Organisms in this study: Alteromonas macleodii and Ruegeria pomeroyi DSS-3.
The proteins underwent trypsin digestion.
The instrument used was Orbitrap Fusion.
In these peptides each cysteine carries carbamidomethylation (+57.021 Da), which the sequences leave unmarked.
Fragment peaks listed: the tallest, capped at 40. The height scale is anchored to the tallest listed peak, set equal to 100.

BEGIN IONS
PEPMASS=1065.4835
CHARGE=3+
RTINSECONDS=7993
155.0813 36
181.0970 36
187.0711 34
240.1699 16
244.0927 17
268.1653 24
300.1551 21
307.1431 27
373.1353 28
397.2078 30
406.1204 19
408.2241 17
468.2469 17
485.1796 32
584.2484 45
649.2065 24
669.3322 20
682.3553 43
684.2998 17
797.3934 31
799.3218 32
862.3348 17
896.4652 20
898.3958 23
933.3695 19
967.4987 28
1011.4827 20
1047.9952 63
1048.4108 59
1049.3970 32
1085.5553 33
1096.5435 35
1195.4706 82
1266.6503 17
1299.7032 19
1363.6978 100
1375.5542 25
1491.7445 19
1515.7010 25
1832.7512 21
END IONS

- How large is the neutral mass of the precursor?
  M = (m/z − 1.00728) × 3 = 3193.429 Da.

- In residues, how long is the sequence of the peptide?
  Length: 28 residues.

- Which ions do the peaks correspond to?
  y3+ +NFK: 408.2241
y5+ +NF: 669.3322
y6+ +Q: 797.3934
y7+ +V: 896.4652
y8+ +A: 967.4987
y9+ +E: 1096.5435
y11+ +GI: 1266.6503
y12+ +P: 1363.6978
y12++: 682.3553
y14+ +GA: 1491.7445
b4+: 485.1796
b5+ +V: 584.2484
b7+ +YD: 862.3348
b8+ +A: 933.3695
b9+ +D: 1048.4108
b10+ +F: 1195.4706
b12-H2O+: 1375.5542
int. PG: 155.0813
int. DA: 187.0711
int. PGI: 268.1653
int. GIE: 300.1551
int. PGIE: 397.2078
int. PGIEA: 468.2469

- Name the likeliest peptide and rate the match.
  DMTHVYDADFPTYFGAPGIEAVQNFNFK - very likely

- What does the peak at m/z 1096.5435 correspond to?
  The peak at m/z 1096.5435 belongs to y9+, i.e. the last 9 residues (EAVQNFNFK), charge 1+.

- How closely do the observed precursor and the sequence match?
  The error is -6.4 ppm, given a calculated m/z of 1065.4903.

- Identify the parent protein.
  Cyclase family protein (SPO0761, Q5LVE1, Ruegeria pomeroyi), residues 51 to 78.

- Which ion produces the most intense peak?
  m/z 1363.6978 represents y12+, namely the last 12 residues (PGIEAVQNFNFK), charge 1+.